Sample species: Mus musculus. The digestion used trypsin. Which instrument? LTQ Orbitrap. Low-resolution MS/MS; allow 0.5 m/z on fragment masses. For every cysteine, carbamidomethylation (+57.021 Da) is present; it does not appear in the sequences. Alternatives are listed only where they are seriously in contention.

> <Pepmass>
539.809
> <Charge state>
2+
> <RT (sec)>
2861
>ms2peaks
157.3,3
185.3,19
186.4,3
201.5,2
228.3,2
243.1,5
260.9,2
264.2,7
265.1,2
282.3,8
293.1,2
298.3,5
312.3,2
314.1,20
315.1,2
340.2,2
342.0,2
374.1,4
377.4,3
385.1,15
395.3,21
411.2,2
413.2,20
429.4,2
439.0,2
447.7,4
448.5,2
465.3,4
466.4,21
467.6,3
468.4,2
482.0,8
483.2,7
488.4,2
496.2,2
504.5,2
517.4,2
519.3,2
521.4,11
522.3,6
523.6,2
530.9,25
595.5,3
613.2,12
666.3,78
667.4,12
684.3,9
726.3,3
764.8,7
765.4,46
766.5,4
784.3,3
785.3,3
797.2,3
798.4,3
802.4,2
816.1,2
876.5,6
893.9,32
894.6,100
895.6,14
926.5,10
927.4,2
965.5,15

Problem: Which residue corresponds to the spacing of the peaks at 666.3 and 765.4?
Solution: It works out to 99.1, which fits valine (V) (residue mass 99.1).

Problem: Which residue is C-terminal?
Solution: Lysine, symbol K.

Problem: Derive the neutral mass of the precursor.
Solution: Take the m/z, subtract 1.00728, multiply what remains by 2, and you get 1077.603 Da.

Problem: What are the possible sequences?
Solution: LAEVEAALEK[Label:13C(6)] - 99%

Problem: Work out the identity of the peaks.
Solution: b2 = 185.3; y2-H2O = 264.2; y2 = 282.3; b3 = 314.1; a4 = 385.1; y3 or b4-H2O = 395.3; b4 = 413.2; y4 = 466.4; y4 M+1 = 467.6; y5-H2O = 519.3; precursor-H2O++ = 530.9; b6 = 613.2; y6 = 666.3; y6 M+1 = 667.4; b7 = 684.3; y7 = 765.4; y7 M+1 = 766.5; y8-H2O = 876.5; y8 = 894.6; y8 M+1 = 895.6; b9 = 926.5; b9 M+1 = 927.4; y9 = 965.5

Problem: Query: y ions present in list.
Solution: y2, y4, y6, y7, y8 and y9.

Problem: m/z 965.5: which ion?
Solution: The peak at m/z 965.5 belongs to y9, i.e. the last 9 residues (AEVEAALEK), charge 1+.

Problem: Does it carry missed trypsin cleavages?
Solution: No, none.

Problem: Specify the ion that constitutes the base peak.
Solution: You are looking at y8 at m/z 894.6, which corresponds to the last 8 residues (EVEAALEK), charge 1+.